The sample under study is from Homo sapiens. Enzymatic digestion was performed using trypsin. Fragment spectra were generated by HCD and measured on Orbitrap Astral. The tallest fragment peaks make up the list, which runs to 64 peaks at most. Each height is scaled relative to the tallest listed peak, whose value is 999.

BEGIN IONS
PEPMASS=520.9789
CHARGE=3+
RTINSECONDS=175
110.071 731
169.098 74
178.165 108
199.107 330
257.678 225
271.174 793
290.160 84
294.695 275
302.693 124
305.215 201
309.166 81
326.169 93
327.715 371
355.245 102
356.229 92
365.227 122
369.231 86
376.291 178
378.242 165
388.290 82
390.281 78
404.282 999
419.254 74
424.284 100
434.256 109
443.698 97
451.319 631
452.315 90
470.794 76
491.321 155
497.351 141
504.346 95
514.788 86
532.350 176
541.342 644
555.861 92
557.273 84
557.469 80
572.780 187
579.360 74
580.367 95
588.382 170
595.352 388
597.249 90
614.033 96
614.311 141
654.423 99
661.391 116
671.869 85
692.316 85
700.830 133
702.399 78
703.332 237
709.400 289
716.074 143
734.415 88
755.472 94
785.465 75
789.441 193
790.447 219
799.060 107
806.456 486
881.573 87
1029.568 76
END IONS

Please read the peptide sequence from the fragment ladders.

Precursor m/z 520.9789, charge 3+, neutral mass 1559.915 Da.

y series, reading in from the C-terminus, initial value water plus a proton (19.018):
y1 451.319: +432.301 = K(+304.21)
y2 580.367: +129.048 = E
y3 709.400: +129.033 = E
y4 806.456: +97.056 = P
The whole peptide (MH+) lies 754.47 above the last y ion, matching a gap of unknown composition

b series read N-terminus first; origin at a proton (1.007):
b1 404.282: +403.275 = V with the terminal +304.21
b2 541.342: +137.060 = H
b3 654.423: +113.081 = L/I
b4 755.472: +101.049 = T

Answer: the peptide is [+304.2071]-VHLTPEEK[+304.2071], with calculated mass 1559.917 Da. The ladders do not distinguish L from I.

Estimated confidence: 99%
Ions assigned: Imm-H 110.071, int(TP) 199.107, b2 2+ 271.174, whole tag 305.215, b3 2+ 327.715, b4-H2O 2+ 369.231, a1 376.291, b4 2+ 378.242, b1 404.282, y1 451.319, b2 541.342, y2 580.367, b3 654.423, y3 709.400, b4 755.472, y4-NH3 789.441, y4 806.456